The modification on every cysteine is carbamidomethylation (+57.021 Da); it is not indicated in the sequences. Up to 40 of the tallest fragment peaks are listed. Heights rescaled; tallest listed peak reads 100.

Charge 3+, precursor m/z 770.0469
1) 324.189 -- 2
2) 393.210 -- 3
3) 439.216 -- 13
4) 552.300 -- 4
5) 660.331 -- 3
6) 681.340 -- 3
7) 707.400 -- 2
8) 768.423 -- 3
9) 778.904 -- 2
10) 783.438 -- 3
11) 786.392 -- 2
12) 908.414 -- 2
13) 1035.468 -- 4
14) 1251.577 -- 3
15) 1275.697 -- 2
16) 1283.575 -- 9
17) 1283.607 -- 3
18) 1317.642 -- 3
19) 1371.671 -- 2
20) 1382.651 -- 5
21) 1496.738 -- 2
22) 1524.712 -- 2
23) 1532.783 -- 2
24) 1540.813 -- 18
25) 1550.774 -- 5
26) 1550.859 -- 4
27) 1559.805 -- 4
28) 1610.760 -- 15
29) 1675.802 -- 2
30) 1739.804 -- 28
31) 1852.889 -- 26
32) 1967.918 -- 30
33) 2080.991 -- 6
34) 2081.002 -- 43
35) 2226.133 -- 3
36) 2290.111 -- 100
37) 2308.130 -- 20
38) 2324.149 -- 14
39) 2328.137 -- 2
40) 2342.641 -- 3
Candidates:
  QVLDLEDLVFTQGSHFM[Oxidation]ANK (confidence 0.90)
Error: -0.7 ppm
Backbone bonds with an ion: 8 of 19
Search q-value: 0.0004
Species: Mus musculus
Order taken from the database: Q1-V2, D7-L8, F10-T11, Q12-K20
Marked peaks:
2081.00  y18+
1967.92  y17+
1739.80  y15+
1852.89  y16+
2308.13  prec+
1610.76  y14+
439.22  b4-NH3+
1283.58  y11+
1382.65  y12+
552.30  b5-NH3+
1035.47  y9+
681.34  b6-NH3+
324.19  b3-NH3+
1675.80  y15-CH4SO+
786.39  y7-CH4SO+

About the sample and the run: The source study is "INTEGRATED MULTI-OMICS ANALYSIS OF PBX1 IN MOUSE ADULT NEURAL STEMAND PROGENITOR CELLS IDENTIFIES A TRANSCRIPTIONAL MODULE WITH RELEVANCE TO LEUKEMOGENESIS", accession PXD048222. The material is from Mus musculus. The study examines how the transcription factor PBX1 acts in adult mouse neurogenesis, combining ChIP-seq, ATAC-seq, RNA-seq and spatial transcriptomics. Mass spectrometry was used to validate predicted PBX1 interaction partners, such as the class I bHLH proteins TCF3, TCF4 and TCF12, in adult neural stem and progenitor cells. The peptides come from proteins digested with trypsin. Instrument | timsTOF Pro 2. The software merged each recognised isotope cluster into one peak at charge 1.